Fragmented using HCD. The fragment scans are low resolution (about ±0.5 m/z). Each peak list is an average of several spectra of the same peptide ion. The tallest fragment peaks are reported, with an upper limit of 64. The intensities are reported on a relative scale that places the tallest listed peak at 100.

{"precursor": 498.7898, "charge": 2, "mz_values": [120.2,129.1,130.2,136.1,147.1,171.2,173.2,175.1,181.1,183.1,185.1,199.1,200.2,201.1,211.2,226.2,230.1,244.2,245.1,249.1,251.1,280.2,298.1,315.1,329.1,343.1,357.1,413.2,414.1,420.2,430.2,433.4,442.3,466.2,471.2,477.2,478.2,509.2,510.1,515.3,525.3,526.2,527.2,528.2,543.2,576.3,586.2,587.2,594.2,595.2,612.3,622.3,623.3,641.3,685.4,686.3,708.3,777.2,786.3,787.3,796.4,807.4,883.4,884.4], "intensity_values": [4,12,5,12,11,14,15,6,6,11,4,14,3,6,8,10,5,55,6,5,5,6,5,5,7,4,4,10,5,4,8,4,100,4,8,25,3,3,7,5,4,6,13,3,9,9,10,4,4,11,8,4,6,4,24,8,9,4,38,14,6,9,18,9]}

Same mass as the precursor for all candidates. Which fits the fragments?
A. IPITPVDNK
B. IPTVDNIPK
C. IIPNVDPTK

The answer is B. The b and y ions that match come to 5 for A, 12 for B and 4 for C.

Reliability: high
Annotation:
- 442.3: y8^2
- 244.2: y2
- 786.3: y7
- 685.4: y6
- 883.4: y8
- 787.3: y7 13C
- 129.1: y1-H2O
- 183.1: a2
- 147.1: y1
- 586.2: y5
- 226.2: y2-H2O
- 884.4: y8 13C
- 471.2: y4
- 612.3: a6
- 211.2: b2
- 686.3: y6 13C
- 623.3: b6-NH3
- 526.2: b5
- 622.3: b6-H2O
- 587.2: y5 13C
- 343.1: y6^2
- 357.1: y3